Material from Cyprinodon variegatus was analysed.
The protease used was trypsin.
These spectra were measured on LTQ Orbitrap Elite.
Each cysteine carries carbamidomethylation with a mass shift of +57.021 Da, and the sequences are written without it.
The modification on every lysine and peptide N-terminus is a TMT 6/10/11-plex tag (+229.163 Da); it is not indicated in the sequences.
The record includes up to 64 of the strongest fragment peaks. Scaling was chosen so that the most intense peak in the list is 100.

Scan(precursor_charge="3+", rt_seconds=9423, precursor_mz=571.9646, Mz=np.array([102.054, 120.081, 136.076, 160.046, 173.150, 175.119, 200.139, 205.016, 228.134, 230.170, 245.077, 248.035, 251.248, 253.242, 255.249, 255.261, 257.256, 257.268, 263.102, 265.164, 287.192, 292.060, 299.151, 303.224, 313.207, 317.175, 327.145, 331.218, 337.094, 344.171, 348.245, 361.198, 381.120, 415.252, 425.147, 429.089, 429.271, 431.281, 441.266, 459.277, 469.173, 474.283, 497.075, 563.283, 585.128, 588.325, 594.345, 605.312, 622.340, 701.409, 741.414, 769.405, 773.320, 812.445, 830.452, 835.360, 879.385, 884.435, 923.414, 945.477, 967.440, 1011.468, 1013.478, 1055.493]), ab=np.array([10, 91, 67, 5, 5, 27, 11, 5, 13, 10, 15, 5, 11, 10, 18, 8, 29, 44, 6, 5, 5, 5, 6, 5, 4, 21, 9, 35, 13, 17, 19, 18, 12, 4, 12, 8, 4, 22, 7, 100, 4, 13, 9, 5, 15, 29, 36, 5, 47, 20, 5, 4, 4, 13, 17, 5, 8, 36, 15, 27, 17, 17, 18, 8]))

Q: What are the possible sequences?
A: {"TQYFDELNLWR": "99%"}

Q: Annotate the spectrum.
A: 175.119 is y(1) | 361.198 is y(2) | 474.283 is y(3) | 588.325 is y(4) | 701.409 is y(5) | 830.452 is y(6) | 945.477 is y(7) | 331.218 is b(1) | 459.277 is b(2) | 622.340 is b(3) | 769.405 is b(4) | 884.435 is b(5) | 1013.478 is b(6) | 344.171 is y(2)-NH3 | 812.445 is y(6)-H2O | 441.266 is b(2)-H2O | 605.312 is b(3)-NH3 | 303.224 is a(1) | 431.281 is a(2) | 594.345 is a(3) | 741.414 is a(4) | 200.139 is internal LN-CO | 228.134 is internal LN | 245.077 is internal DE | 263.102 is internal FD | 102.054 is immonium E | 120.081 is immonium F | 136.076 is immonium Y | 230.170 is cleaved tag

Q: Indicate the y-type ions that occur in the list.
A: y1, y2, y3, y4, y5, y6 and y7.